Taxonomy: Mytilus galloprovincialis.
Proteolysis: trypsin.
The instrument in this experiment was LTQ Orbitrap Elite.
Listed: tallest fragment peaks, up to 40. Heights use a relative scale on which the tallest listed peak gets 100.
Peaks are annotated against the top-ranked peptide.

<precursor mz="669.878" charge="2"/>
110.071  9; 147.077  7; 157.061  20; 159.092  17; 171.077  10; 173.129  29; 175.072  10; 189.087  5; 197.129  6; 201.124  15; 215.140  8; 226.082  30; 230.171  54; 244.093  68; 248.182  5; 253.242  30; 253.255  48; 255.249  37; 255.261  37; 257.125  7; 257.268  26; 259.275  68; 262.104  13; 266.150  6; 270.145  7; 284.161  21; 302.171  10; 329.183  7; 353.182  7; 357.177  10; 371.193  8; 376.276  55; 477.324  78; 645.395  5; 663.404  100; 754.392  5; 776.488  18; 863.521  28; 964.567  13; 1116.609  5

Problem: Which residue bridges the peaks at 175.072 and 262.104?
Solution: The gap equals 87.032 and corresponds to serine (S), which has a residue mass of 87.032.

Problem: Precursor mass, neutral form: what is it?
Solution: 1337.741 Da [(m/z − 1.00728) × 2].

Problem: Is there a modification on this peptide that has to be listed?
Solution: Yes, this peptide carries a TMT 6/10/11-plex tag on K10.

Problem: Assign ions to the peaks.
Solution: 147.08 is a_2, 157.06 is b_2-H2O, 159.09 is immonium W, 171.08 is TS-H2O internal, 173.13 is SL-CO internal, 175.07 is b_2, 189.09 is TS internal, 197.13 is LT-H2O internal, 201.12 is SL internal, 215.14 is LT internal, 230.17 is intact tag, 244.09 is b_3-H2O, 262.10 is b_3, 284.16 is SLT-H2O internal, 302.17 is SLT internal, 357.18 is b_4-H2O, 376.28 is y_1, 477.32 is y_2, 645.40 is y_3-H2O, 663.40 is y_3, 776.49 is y_4, 863.52 is y_5, 964.57 is y_6

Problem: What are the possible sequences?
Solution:
#1 SSSLTSIWTK(+229.16) - almost certain

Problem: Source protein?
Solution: Uncharacterized protein (MGAL_10B009191, A0A8B6F247), residues 420 to 429.

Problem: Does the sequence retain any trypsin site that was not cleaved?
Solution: There are none.